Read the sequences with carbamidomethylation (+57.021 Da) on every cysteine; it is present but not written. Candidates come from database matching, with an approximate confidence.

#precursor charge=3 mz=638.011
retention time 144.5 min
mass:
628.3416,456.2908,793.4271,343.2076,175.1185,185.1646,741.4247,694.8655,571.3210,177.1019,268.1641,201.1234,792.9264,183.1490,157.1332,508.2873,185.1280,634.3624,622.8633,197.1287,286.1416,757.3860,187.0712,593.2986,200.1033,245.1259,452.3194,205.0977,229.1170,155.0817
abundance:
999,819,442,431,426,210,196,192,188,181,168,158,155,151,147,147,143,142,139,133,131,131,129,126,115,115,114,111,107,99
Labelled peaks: y1 +R (175.1185); y3 +PA (343.2076); y4 +L (456.2908); y5 +D (571.3210); y6 +G (628.3416); y7 +L (741.4247); b2 +GF (205.0977); b8 (757.3860); a2 (177.1019); internal PG (155.0817); internal DL-CO (201.1234); internal DL (229.1170); internal PGL (268.1641); internal LGD (286.1416)
Possible identities:
  GFGDPGLLVSDLLGDLPAR: very likely
Modified residues: none | Backbone bonds with an ion: 8 of 18 | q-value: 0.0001 | Protein: ExoV domain protein (SPO2019, Q5LRV4) | Taxon: Ruegeria pomeroyi | Neutral mass: 1911.011 Da

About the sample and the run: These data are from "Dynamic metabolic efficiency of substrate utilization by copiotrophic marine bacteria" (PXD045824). Organisms in this study: Alteromonas macleodii and Ruegeria pomeroyi DSS-3. Protein extracts, tryptic digest; trap and C18 Reprosil-Gold nanoLC column, 190 min formic acid/acetonitrile gradient; Orbitrap Fusion, orbitrap MS1 at 240000 resolution, data-dependent ion-trap MS/MS, label-free. Sample conditions: strain: DSS-3; material: cells; medium: acetate. The protein sample was treated with trypsin for digestion. Which instrument? Orbitrap Fusion.